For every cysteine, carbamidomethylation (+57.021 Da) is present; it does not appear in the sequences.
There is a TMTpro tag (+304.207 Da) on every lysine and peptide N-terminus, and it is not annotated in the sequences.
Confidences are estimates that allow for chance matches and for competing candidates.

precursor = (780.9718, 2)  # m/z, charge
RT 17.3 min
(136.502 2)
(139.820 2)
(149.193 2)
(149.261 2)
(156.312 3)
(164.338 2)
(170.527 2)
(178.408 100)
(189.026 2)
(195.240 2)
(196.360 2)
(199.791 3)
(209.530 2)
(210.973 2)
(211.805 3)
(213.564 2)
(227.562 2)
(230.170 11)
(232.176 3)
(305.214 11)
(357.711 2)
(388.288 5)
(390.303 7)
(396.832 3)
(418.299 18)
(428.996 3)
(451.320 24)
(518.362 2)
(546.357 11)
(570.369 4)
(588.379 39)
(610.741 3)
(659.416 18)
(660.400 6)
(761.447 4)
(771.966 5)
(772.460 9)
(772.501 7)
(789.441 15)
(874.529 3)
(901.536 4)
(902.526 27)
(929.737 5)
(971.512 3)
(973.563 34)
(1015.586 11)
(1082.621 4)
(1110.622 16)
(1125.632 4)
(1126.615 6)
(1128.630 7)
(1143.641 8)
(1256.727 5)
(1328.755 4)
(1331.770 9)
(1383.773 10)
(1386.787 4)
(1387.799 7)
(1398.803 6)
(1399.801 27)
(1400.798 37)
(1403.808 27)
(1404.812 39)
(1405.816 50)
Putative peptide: LQNELAHK
Conf.: near certain, 99%
Mods: only the fixed ones
Molecular formula: C57[13C]14H119N15[15N]4O19
Theoretical neutral mass: 1559.9281 Da
Mass error: +0.6 ppm
Bonds covered: 7 of 7
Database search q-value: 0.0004
Protein: Uveal autoantigen with coiled-coil domains and ankyrin repeats (UACA, Q9BZF9)
Location: 463-470
Taxon: Homo sapiens
Observed mass: 1559.929 Da
Annotated peaks:
- 305.21: tag ion
- 390.30: a1
- 418.30: b1
- 451.32: y1
- 518.36: a2
- 546.36: b2
- 570.37: y2-H2O
- 588.38: y2
- 659.42: y3
- 660.40: b3
- 761.45: a4
- 771.97: p-H2O 2+
- 772.46: p-NH3 2+
- 772.50: y4
- 789.44: b4
- 874.53: a5
- 901.54: y5
- 902.53: b5
- 973.56: b6
- 1015.59: y6
- 1082.62: a7
- 1110.62: b7
- 1125.63: y7-H2O
- 1126.62: y7-NH3
- 1143.64: y7

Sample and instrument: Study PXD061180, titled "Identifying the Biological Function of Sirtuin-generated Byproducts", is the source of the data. The material is from Homo sapiens. Sample conditions: strain: HCT116; material: cell lysate; extract: soluble fraction after 48-58 °C heat gradient; multiplexed treatments: water control, O-acetyl-ADP-ribose, ADP-ribose, nicotinamide, NAD, AMP (1 mM each). Digested with trypsin. Peptides were fragmented with HCD and the spectra were recorded on Orbitrap Fusion Lumos.